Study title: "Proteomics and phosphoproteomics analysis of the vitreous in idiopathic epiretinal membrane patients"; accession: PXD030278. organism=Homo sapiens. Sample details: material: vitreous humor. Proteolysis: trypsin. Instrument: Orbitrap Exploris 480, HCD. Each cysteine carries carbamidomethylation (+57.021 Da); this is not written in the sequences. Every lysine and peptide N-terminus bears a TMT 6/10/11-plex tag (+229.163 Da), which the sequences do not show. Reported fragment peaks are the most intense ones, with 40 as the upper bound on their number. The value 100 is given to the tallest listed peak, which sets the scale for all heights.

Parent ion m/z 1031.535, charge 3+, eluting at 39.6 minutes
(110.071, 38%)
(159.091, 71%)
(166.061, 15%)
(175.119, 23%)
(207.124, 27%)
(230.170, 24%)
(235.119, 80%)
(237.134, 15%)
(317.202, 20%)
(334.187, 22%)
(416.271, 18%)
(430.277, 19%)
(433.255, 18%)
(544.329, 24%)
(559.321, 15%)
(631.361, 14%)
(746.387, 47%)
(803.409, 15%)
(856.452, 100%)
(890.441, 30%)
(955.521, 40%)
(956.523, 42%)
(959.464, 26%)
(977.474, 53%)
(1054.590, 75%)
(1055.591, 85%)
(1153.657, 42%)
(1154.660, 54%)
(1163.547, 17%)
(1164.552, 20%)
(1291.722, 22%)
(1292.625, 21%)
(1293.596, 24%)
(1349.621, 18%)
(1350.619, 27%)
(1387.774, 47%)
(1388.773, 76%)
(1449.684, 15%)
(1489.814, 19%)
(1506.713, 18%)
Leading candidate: SVGASDGSSWEGVGVTPHVVVPAEEALAR, very high
Chemical formula: C132[13C]4H215N36[15N]O45
Calculated mass: 3091.5777 Da
Intensity explained: 90%
Bonds covered: 18 of 28
Taxon: Homo sapiens
Marked peaks:
y1: 175.12
y4: 430.28
y5: 559.32
y8: 856.45
y9: 955.52
y10: 1054.59
y11: 1153.66
y13: 1387.77
b1: 317.20
b2: 416.27
b4: 544.33
b5: 631.36
b6: 746.39
b7: 803.41
b8: 890.44
b9: 977.47
b10: 1163.55
b12: 1349.62
y19-H2O^2: 956.52
b9-H2O: 959.46
internal PH-CO: 207.12
internal PH: 235.12
internal HV: 237.13
internal PHV: 334.19
internal PHVV: 433.26
imm. H: 110.07
imm. W: 159.09
intact tag: 230.17
y10+i: 1055.59
y11+i: 1154.66
b10+i: 1164.55
b12+i: 1350.62
y13+i: 1388.77